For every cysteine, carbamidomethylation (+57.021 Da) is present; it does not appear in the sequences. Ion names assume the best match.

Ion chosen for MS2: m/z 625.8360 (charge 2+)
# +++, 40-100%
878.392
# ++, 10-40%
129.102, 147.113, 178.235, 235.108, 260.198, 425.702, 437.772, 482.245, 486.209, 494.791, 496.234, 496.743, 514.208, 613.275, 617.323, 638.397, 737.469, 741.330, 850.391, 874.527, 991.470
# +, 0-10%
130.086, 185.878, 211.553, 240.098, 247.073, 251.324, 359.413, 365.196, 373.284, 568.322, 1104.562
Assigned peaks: 878.392 = b7, 741.330 = b6, 235.108 = a2, 147.113 = y1, 638.397 = y5, 737.469 = y6, 991.470 = b8, 514.208 = b4, 437.772 = y7(2+), 496.234 = b8(2+), 260.198 = y2, 486.209 = a4, 613.275 = b5, 617.323 = parent-NH3(2+), 129.102 = y1-H2O, 494.791 = y8(2+), 874.527 = y7, 568.322 = y9(2+), 1104.562 = b9, 373.284 = y3, 365.196 = int HVQ, 130.086 = y1-NH3
Proposed sequence: DFNHVQHLLK - 0.99
Mods: none; Molecular formula: C57H87N17O15; Error: +0.6 ppm; Share of listed intensity explained: 75%

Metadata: The study covers Spodoptera frugiperda and Trichoplusia ni. Sample conditions: strain: High Five; material: cells; extract: tryptic peptides, high pH reversed-phase prefractionated; method: MaxQuant Andromeda peak list, HCD FTMS. The digest was prepared with trypsin. These are deconvoluted peaks, so an ion of higher charge, the precursor included, can appear at its 1+ m/z.